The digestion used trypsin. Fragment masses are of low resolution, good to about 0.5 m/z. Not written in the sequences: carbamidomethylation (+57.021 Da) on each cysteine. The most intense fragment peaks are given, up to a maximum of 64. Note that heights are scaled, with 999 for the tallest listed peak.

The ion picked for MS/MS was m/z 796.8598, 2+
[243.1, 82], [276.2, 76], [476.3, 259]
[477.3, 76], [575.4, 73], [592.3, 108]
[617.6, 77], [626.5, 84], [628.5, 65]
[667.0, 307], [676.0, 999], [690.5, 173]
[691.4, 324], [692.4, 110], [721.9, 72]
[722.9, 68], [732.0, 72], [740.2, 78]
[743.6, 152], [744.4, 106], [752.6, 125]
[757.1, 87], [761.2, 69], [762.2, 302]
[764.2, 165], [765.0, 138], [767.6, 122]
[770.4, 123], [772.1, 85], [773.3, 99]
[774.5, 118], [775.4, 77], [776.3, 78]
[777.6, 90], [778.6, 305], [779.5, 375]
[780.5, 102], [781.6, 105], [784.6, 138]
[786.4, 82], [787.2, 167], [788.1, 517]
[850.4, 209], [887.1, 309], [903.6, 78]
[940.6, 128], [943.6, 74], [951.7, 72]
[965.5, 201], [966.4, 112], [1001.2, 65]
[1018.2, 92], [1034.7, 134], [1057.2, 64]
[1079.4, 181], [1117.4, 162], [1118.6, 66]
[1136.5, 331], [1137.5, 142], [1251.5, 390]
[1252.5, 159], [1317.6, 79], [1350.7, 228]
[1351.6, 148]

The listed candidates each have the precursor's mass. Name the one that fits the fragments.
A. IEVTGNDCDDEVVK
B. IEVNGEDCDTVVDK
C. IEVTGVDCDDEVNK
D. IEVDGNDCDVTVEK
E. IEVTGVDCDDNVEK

Option: D; peptide: IEVDGNDCDVTVEK. How many b and y ions does each candidate match? 7 for A, 10 for B, 7 for C, 20 for D and 9 for E.

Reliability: 99%
Fragment ions: 243.1 [b2] | 276.2 [y2] | 476.3 [y4] | 477.3 [y4 iso1] | 575.4 [y5] | 626.5 [y11^2+] | 628.5 [b6] | 667.0 [y12-H2O^2+] | 676.0 [y12^2+] | 690.5 [y6] | 740.2 [y13^2+] | 743.6 [b7] | 788.1 [precursor-H2O^2+] | 850.4 [y7] | 903.6 [b8] | 965.5 [y8] | 966.4 [y8 iso1] | 1001.2 [b9-NH3] | 1018.2 [b9] | 1079.4 [y9] | 1117.4 [b10] | 1136.5 [y10] | 1137.5 [y10 iso1] | 1251.5 [y11] | 1252.5 [y11 iso1] | 1317.6 [b12] | 1350.7 [y12] | 1351.6 [y12 iso1]